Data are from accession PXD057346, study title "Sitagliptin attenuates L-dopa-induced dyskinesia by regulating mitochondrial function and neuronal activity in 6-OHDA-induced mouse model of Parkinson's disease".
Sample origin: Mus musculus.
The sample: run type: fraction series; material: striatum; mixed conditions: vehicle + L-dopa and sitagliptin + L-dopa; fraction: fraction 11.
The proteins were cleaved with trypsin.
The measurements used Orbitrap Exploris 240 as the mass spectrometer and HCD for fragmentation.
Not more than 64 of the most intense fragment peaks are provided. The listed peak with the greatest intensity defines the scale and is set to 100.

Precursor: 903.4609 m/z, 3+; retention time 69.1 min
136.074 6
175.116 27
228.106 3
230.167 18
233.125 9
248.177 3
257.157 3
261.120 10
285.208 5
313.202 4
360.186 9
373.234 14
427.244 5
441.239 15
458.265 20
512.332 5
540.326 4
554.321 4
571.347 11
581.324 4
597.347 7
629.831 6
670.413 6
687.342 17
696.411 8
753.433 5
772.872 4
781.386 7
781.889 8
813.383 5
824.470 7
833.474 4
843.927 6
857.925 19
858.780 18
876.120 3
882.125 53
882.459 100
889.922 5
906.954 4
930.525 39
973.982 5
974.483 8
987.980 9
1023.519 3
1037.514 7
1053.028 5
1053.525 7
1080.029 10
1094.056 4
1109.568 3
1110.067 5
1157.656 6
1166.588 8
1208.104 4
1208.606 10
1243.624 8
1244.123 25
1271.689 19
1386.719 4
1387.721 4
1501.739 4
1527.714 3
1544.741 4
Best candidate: (+229.16)-M(+15.99)NLGVGAYRDDNGK(+42.01)PYVLPSVR (0.85)
Calculated monoisotopic mass: 2707.3955 Da
Backbone bonds with an ion: 13 of 21
Source protein: Aspartate aminotransferase, mitochondrial (Got2, P05202)
Species: Mus musculus
Peak annotations:
136.074 6 Imm-Y
175.116 27 y1
228.106 3 n/a
230.167 18 tag ion
233.125 9 n/a
248.177 3 n/a
257.157 3 y2-NH3
261.120 10 n/a
285.208 5 n/a
313.202 4 n/a
360.186 9 PYV internal
373.234 14 n/a
427.244 5 b2-CH4SO
441.239 15 y4-NH3
458.265 20 y4
512.332 5 n/a
540.326 4 b3-CH4SO
554.321 4 y5-NH3
571.347 11 y5
581.324 4 n/a
597.347 7 b4-CH4SO
629.831 6 n/a
670.413 6 y6
687.342 17 n/a
696.411 8 b5-CH4SO
753.433 5 b6-CH4SO
772.872 4 n/a
781.386 7 n/a
781.889 8 n/a
813.383 5 n/a
824.470 7 b7-CH4SO
833.474 4 y7
843.927 6 n/a
857.925 19 n/a
858.780 18 n/a
876.120 3 n/a
882.125 53 precursor-CH4SO³⁺
882.459 100 precursor-CH4SO³⁺ iso1
889.922 5 b14²⁺
906.954 4 n/a
930.525 39 y8
973.982 5 n/a
974.483 8 n/a
987.980 9 n/a
1023.519 3 n/a
1037.514 7 n/a
1053.028 5 y19²⁺
1053.525 7 y19²⁺ iso1
1080.029 10 n/a
1094.056 4 n/a
1109.568 3 y20²⁺
1110.067 5 y20²⁺ iso1
1157.656 6 y10
1166.588 8 y21²⁺
1208.104 4 n/a
1208.606 10 n/a
1243.624 8 n/a
1244.123 25 n/a
1271.689 19 y11
1386.719 4 y12
1387.721 4 y12 iso1
1501.739 4 y13
1527.714 3 n/a
1544.741 4 b13-CH4SO